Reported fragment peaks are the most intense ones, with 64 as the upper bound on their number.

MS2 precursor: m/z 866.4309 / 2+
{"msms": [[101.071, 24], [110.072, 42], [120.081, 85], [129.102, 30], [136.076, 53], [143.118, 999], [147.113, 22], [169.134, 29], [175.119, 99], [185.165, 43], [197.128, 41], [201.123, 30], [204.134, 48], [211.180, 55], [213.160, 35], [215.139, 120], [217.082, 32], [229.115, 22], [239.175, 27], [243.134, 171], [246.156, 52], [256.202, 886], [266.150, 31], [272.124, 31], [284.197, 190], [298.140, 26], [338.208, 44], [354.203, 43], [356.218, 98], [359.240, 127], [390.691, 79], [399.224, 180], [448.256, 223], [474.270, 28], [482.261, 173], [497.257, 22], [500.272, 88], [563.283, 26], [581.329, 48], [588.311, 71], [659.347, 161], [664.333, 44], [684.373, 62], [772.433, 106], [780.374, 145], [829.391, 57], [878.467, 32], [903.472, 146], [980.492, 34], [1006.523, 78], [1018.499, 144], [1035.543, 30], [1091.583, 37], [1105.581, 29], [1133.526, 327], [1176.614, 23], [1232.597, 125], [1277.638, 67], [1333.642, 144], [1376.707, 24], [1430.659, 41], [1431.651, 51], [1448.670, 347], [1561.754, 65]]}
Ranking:
1. (cam)-LLDTVDDMLANDIAR (80%)
2. something else (20%)
Peak identities:
a1+ 143.12
a2+ 256.20
y13+ 1448.67
y10+ 1133.53
b2+ 284.20
b3+ 399.22
b4-H2O+ 482.26
y6+ 659.35
y8+ 903.47
y12+ 1333.64
y9+ 1018.50
y3+ 359.24
y11+ 1232.60
y7+ 772.43
y1+ 175.12
b4+ 500.27
y5+ 588.31
y14+ 1561.75
b7+ 829.39
y2+ 246.16
y13-NH3+ 1431.65
b5-H2O+ 581.33
y13-H2O+ 1430.66
int(DT) 217.08
int(TV) 201.12
y4+ 474.27

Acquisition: Organisms in this study: Homo sapiens and Mus musculus. Sample conditions: strain: 4T1 (breast cancer cell line); material: exosomes from cell culture supernatant; extract: sequential ultracentrifugation, tryptic digest. Digestion of the proteins employed trypsin. Peptide fragmentation: HCD.